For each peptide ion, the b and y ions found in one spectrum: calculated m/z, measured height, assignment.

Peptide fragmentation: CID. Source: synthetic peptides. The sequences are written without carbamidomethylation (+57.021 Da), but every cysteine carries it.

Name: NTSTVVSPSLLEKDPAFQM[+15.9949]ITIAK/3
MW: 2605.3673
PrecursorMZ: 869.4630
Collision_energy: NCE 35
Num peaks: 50
273.186 2 y5^2
303.130 10 b3
331.234 7 y3
404.178 15 b4
432.282 14 y4
484.268 12 y8^2
503.246 25 b5
545.366 15 y5
568.313 80 y10^2
602.314 29 b6
625.826 13 y11^2
678.872 14 b13^2
689.346 32 b7
689.874 32 y12^2
692.401 21 y6
736.386 99 b14^2
754.395 51 y13^2
786.399 107 b8
810.937 27 y14^2
820.430 74 b16^2
820.460 74 y7
873.431 2 b9
893.965 13 b17^2
910.995 30 y16^2
957.994 15 b18^2
959.521 224 y17^2
967.528 30 y8
986.515 8 b10
1003.037 514 y18^2
1031.512 11 b19^2
1038.565 27 y9
1052.572 999 y19^2
1088.054 26 b20^2
1099.599 28 b11
1102.106 336 y20^2
1135.618 55 y10
1138.578 50 b21^2
1152.630 356 y21^2
1195.120 29 b22^2
1196.146 551 y22^2
1228.642 10 b12
1230.638 41 b23^2
1246.669 9 y23^2
1250.645 15 y11
1356.737 2 b13
1471.764 14 b14
1507.782 2 y13
1568.817 1 b15
1639.854 1 b16
1786.922 1 b17

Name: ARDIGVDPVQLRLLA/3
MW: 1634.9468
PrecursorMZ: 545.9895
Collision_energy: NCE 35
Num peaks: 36
172.090 1 b3^2
203.139 16 y2
228.146 4 b2
257.143 2 b5^2
293.208 1 y5^2
306.677 9 b6^2
316.223 11 y3
343.172 3 b3
357.237 35 y6^2
364.190 27 b7^2
406.771 4 y7^2
412.717 53 b8^2
455.298 132 y8^2
456.257 71 b4
462.251 169 b9^2
472.324 54 y4
512.811 74 y9^2
513.278 74 b5
526.280 118 b10^2
562.345 4 y10^2
582.822 53 b11^2
585.408 82 y5
612.346 37 b6
647.398 3 y12^2
660.873 163 b12^2
704.912 7 y13^2
713.467 185 y6
717.415 999 b13^2
727.373 105 b7
773.957 431 b14^2
812.535 5 y7
824.426 16 b8
909.588 14 y8
923.495 23 b9
1024.615 5 y9
1051.553 1 b10

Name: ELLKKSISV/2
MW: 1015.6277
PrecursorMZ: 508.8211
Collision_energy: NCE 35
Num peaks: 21
205.118 644 y2
243.134 358 b2
267.168 9 y5^2
318.202 52 y3
331.216 36 y6^2
350.224 2 b6^2
356.218 78 b3
387.758 640 y7^2
405.234 55 y4
406.766 62 b7^2
444.300 999 y8^2
450.282 982 b8^2
484.313 14 b4
533.329 605 y5
612.408 90 b5
661.424 760 y6
699.440 104 b6
774.508 955 y7
812.524 325 b7
887.592 4 y8
899.556 84 b8

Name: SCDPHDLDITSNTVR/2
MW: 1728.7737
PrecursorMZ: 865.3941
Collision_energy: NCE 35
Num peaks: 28
274.187 18 y2
363.097 12 b3
460.150 84 b4
489.278 35 y4
527.219 15 b9^2
576.310 118 y5
597.209 210 b5
621.259 55 b11^2
635.823 91 y11^2
677.358 261 y6
678.280 32 b12^2
684.349 999 y12^2
712.236 170 b6
778.338 71 b14^2
790.442 337 y7
821.878 232 y14^2
825.320 944 b7
905.469 281 y8
940.346 107 b8
1018.553 140 y9
1053.431 177 b9
1133.580 363 y10
1154.478 66 b10
1241.510 36 b11
1270.639 42 y11
1367.691 75 y12
1482.718 27 y13
1555.669 37 b14

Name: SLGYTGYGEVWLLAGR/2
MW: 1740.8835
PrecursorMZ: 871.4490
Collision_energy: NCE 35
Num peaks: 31
258.145 30 b3
303.178 179 y3
416.262 241 y4
421.208 49 b4
472.272 9 y8^2
522.256 104 b5
529.346 327 y5
579.277 49 b6
582.314 15 y10^2
610.825 38 y11^2
661.349 89 y12^2
715.425 635 y6
742.341 242 b7
742.880 242 y13^2
771.391 363 y14^2
799.362 73 b8
814.493 293 y7
928.405 97 b9
943.536 173 y8
1000.557 999 y9
1027.473 194 b10
1163.621 337 y10
1213.552 137 b11
1220.642 898 y11
1321.690 841 y12
1326.636 214 b12
1439.721 224 b13
1484.753 16 y13
1510.758 164 b14
1541.775 111 y14
1567.779 18 b15

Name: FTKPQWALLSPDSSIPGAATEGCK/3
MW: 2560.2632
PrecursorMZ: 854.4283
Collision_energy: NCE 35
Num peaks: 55
307.143 3 y2
364.165 17 y3
368.668 1 y7^2
377.218 10 b3
394.708 1 b6^2
397.179 4 y8^2
430.227 9 b7^2
445.705 235 y9^2
474.271 8 b4
493.208 11 y4
543.311 8 b9^2
589.280 7 y12^2
594.255 35 y5
602.330 7 b5
635.353 6 b11^2
665.292 32 y6
692.867 13 b12^2
695.319 149 y14^2
736.329 53 y7
736.383 53 b13^2
738.835 135 y15^2
779.899 56 b14^2
788.409 41 b6
793.351 51 y8
795.377 70 y16^2
836.441 735 b15^2
859.446 15 b7
887.438 7 y18^2
890.404 999 y9
913.478 5 b17^2
972.530 42 b8
980.478 11 y19^2
984.515 34 b19^2
1003.488 46 y10
1035.039 13 b20^2
1044.507 15 y20^2
1085.614 91 b9
1090.520 29 y11
1093.033 19 y21^2
1099.560 24 b21^2
1128.071 25 b22^2
1157.081 14 y22^2
1172.646 87 b10
1177.552 17 y12
1207.605 2 y23^2
1208.086 11 b23^2
1269.699 8 b11
1292.579 6 y13
1389.631 58 y14
1471.758 2 b13
1476.663 24 y15
1558.790 9 b14
1589.748 2 y16
1671.874 77 b15
1702.832 1 y17

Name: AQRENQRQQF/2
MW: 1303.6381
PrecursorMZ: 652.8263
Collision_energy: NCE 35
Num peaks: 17
200.103 97 b2
294.145 76 y2
356.204 332 b3
422.203 138 y3
442.228 813 b7^2
485.247 533 b4
506.258 624 b8^2
553.279 999 y8^2
570.287 840 b9^2
578.305 371 y4
599.290 286 b5
617.308 203 y9^2
706.363 203 y5
727.348 592 b6
820.406 810 y6
883.449 325 b7
949.449 717 y7

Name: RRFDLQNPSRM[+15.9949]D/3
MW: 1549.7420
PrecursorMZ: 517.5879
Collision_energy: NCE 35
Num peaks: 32
157.108 11 b2^2
219.094 1 y3^2
230.643 13 b3^2
262.610 6 y4^2
281.080 15 y2
288.156 999 b4^2
311.137 32 y5^2
313.210 15 b2
344.698 41 b5^2
368.158 6 y6^2
408.727 76 b6^2
432.187 7 y7^2
437.181 28 y3
460.278 21 b3
465.749 191 b7^2
524.213 10 y4
546.243 3 y9^2
575.305 15 b4
621.266 139 y5
635.842 20 b10^2
688.389 23 b5
697.828 4 y11^2
709.359 3 b11^2
735.309 41 y6
816.448 6 b6
863.368 6 y7
930.490 1 b7
976.452 132 y8
1027.543 1 b8
1091.479 1 y9
1114.575 1 b9
1238.547 2 y10

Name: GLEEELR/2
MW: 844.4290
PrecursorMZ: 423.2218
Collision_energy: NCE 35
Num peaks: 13
171.113 383 b2
175.119 149 y1
288.203 144 y2
300.155 124 b3
338.169 309 y5^2
394.711 28 y6^2
417.246 144 y3
429.198 14 b4
546.288 505 y4
558.241 55 b5
671.325 60 b6
675.331 999 y5
788.415 1 y6

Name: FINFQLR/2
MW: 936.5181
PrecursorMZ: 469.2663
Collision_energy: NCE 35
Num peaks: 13
175.119 47 y1
261.160 207 b2
288.203 35 y2
339.190 32 y5^2
375.203 68 b3
395.732 19 y6^2
416.262 69 y3
522.271 21 b4
563.330 123 y4
650.330 14 b5
677.373 999 y5
763.414 18 b6
790.457 25 y6

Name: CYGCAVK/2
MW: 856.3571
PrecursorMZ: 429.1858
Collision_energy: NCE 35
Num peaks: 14
147.113 144 y1
239.128 4 y4^2
246.181 86 y2
267.639 11 y5^2
317.218 87 y3
324.101 167 b2
349.171 24 y6^2
381.123 92 b3
477.249 84 y4
534.270 999 y5
541.153 28 b4
612.190 72 b5
697.334 120 y6
711.259 228 b6

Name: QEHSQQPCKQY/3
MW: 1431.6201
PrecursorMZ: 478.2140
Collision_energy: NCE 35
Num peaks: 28
182.081 249 y1
198.087 5 b3^2
258.108 16 b2
299.636 2 y4^2
305.633 198 b5^2
310.140 40 y2
348.163 559 y5^2
369.662 645 b6^2
395.167 52 b3
412.192 87 y6^2
418.188 75 b7^2
438.235 53 y3
482.199 11 b4
498.204 43 b8^2
519.737 38 y8^2
562.251 189 b9^2
588.267 39 y9^2
598.265 60 y4
610.258 278 b5
626.280 435 b10^2
652.788 16 y10^2
695.318 999 y5
738.317 187 b6
823.377 24 y6
835.369 1 b7
951.435 1 y7
995.400 5 b8
1123.495 8 b9